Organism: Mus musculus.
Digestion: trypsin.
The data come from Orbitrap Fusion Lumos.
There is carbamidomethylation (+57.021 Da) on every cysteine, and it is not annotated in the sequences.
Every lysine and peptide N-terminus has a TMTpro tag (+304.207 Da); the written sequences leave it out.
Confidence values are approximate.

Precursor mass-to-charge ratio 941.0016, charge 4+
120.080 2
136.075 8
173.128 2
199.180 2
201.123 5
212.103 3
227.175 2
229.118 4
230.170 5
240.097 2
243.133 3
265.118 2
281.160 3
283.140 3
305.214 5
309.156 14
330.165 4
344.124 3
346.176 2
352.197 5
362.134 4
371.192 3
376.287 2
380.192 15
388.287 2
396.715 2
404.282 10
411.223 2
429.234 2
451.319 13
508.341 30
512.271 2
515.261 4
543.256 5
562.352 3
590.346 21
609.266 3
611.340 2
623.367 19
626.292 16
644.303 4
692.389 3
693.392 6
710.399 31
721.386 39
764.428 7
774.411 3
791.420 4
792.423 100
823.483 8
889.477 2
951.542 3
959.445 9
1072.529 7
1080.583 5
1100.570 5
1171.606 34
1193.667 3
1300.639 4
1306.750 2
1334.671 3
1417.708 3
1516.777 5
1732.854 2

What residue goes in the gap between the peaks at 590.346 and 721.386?
Observed difference: 131.040. Matching residue: methionine (M). Residue mass: 131.040.

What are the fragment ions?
{"451.319": "y1 +K", "508.341": "y2 +G", "623.367": "y3 +N[Deamidated]", "710.399": "y4 +S", "823.483": "y5 +L", "951.542": "y6 +Q", "1080.583": "y7 +E", "1193.667": "y8 +I", "1306.750": "y9 +I", "404.282": "b1 +V", "590.346": "b3 +GE", "721.386": "b4 +M", "792.423": "b5 +A", "889.477": "b6 +P", "1100.570": "b8 +PN", "1171.606": "b9 +A", "1334.671": "b10 +Y", "692.389": "y4-H2O", "774.411": "b5-H2O", "1417.708": "b11-H2O", "1516.777": "b12-H2O", "1732.854": "b14-H2O", "376.287": "a1", "562.352": "a3", "693.392": "a4", "764.428": "a5", "173.128": "int(TV-CO)", "199.180": "int(II-CO)", "201.123": "int(TV)", "212.103": "int(PN)", "227.175": "int(II)", "229.118": "int(DL)", "243.133": "int(IE)", "265.118": "int(YT)", "283.140": "int(PNA)", "309.156": "int(PPN)", "330.165": "int(TDL)", "371.192": "int(IEQ)", "380.192": "int(APPN)", "429.234": "int(VTDL)", "543.256": "int(PPNAY)", "644.303": "int(PPNAYT)", "136.075": "Y immonium", "305.214": "intact tag"}

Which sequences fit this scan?
VGEMAPPNAYTVTDLVEYSIIIEQLSN[Deamidated]GK
Probability correct: 0.99

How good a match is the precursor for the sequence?
Expected m/z 941.0017; deviation -0.1 ppm.

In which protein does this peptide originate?
Dolichyl-diphosphooligosaccharide--protein glycosyltransferase 48 kDa subunit (Ddost, O54734), residues 301 to 329.